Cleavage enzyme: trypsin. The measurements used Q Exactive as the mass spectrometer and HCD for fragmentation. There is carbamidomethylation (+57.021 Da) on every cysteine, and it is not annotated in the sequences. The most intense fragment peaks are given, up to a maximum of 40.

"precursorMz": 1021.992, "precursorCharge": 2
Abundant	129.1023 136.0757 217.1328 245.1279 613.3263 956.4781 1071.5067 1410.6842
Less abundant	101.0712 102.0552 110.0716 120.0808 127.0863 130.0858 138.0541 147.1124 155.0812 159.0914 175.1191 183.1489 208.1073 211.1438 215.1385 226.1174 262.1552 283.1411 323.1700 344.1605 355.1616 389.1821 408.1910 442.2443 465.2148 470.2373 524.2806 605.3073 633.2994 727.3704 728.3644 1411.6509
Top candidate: GPAPFYPLEDGTAGEQLH[Oxidation]K
Est. probability: 70%
Ion assignments: 245.1279 [int PF]; 217.1328 [int PF-CO]; 136.0757 [immonium Y]; 956.4781 [y9]; 129.1023 [y1-H2O]; 1410.6842 [y13]; 1071.5067 [y10]; 155.0812 [b2]; 110.0716 [immonium H]; 147.1124 [y1]; 127.0863 [a2]; 633.2994 [b6]; 183.1489 [int PL-CO]; 408.1910 [int PFY]; 605.3073 [a6]; 226.1174 [b3]; 101.0712 [immonium Q]; 120.0808 [immonium F]; 130.0858 [y1-NH3]; 524.2806 [y4-NH3]; 470.2373 [b5]; 283.1411 [y2-NH3]; 211.1438 [int PL]; 442.2443 [a5]; 727.3704 [y6]; 102.0552 [immonium E]; 323.1700 [b4]; 208.1073 [b3-H2O]